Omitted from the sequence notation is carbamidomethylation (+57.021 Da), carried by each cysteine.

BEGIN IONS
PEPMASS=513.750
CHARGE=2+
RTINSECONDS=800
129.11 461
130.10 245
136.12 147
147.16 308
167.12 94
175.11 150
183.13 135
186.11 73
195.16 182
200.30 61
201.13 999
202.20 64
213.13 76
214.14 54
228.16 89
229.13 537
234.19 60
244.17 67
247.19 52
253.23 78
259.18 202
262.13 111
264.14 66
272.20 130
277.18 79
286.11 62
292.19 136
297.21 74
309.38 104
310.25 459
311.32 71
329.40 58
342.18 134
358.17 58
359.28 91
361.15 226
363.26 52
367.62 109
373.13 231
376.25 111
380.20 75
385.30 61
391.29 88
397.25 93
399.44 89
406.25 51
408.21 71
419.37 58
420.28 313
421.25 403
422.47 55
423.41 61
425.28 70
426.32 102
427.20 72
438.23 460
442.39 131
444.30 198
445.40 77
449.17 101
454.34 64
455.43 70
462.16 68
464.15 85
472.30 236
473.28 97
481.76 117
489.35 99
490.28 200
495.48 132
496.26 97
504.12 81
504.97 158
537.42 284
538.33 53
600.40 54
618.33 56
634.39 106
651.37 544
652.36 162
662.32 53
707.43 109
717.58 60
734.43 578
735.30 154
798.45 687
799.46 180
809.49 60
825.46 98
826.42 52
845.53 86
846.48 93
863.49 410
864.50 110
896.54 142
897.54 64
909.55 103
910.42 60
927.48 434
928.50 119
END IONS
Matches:
1. VEM[Oxidation]NVQYK (99%)
Molecular formula: C44H71N11O15S
Bonds covered: 7 of 7
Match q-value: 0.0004
Source protein: Protein HflK (hflK, P57631)
Residues: 146-153
Precursor neutral mass: 1025.485 Da
Order not shown by the fragments: none
Interpreted peaks:
- 129.11: y1-H2O
- 136.12: imm(Y)
- 147.16: y1
- 201.13: a2
- 229.13: b2
- 292.19: y2-H2O
- 310.25: y2
- 358.17: b3-H2O
- 376.25: b3
- 420.28: y3-H2O
- 421.25: y3-NH3
- 438.23: y3
- 472.30: b4-H2O
- 473.28: b4-H2O iso1
- 490.28: b4
- 504.97: p-H2O++
- 537.42: y4
- 538.33: y4 iso1
- 634.39: y5-NH3
- 651.37: y5
- 652.36: y5 iso1
- 798.45: y6
- 799.46: y6 iso1
- 927.48: y7
- 928.50: y7 iso1

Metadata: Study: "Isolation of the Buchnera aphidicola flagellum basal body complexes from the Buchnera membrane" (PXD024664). Sample from Buchnera aphidicola str. APS (Acyrthosiphon pisum). Peptides were produced with trypsin as the protease. Tandem mass spectra were obtained on Orbitrap Fusion. Fragments were measured at unit resolution, so match them within 0.5 m/z.